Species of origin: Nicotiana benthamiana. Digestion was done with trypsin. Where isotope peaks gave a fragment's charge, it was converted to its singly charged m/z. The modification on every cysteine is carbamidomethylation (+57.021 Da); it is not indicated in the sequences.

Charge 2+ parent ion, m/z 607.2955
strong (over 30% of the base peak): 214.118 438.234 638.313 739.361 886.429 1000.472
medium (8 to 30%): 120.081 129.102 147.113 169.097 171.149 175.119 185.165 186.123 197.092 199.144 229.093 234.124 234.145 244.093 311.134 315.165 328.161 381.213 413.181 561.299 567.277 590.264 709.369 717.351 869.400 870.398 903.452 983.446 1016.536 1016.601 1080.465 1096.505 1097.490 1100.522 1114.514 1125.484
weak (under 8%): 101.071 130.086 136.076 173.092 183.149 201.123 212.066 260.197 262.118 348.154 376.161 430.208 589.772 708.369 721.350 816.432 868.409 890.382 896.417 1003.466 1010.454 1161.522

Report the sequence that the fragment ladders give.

Given a precursor m/z of 607.2955 and a charge of 2+, the neutral mass equals 1212.576 Da.

The y-ion series, read from the C-terminus, with a start of 19.018 (water plus a proton):
y1 147.113: +128.095 = K
y2 234.145: +87.032 = S
y3 381.213: +147.068 = F
y4 438.234: +57.021 = G
y5 567.277: +129.043 = E
y6 638.313: +71.036 = A
y7 739.361: +101.048 = T
y8 886.429: +147.068 = F
y9 1000.472: +114.043 = N
y10 1114.514: +114.042 = N
The last y ion falls 99.07 short of MH+, which corresponds to V

b series, N-terminal residue first, counted from a proton (1.007):
b2 214.118: +213.111 = perhaps G + R, or N + V (order unknown)
b3 328.161: +114.043 = N

The match is the peptide VNNFTAEGFSK. Its calculated mass is 1212.578 Da.

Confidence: 0.99
Fragment matches: 147.113 y1+ +K, 234.145 y2+ +S, 381.213 y3+ +F, 438.234 y4+ +G, 567.277 y5+ +E, 638.313 y6+ +A, 739.361 y7+ +T, 886.429 y8+ +F, 1000.472 y9+ +N, 1114.514 y10+ +N, 214.118 b2+ +VN, 328.161 b3+ +N, 129.102 y1-H2O+, 130.086 y1-NH3+, 721.350 y7-H2O+, 869.400 y8-NH3+, 983.446 y9-NH3+, 1096.505 y10-H2O+, 1097.490 y10-NH3+, 197.092 b2-NH3+, 311.134 b3-NH3+, 186.123 a2+, 173.092 int TA, 229.093 int NN, 234.124 int NF-CO, 262.118 int NF, 376.161 int NNF, 120.081 F immonium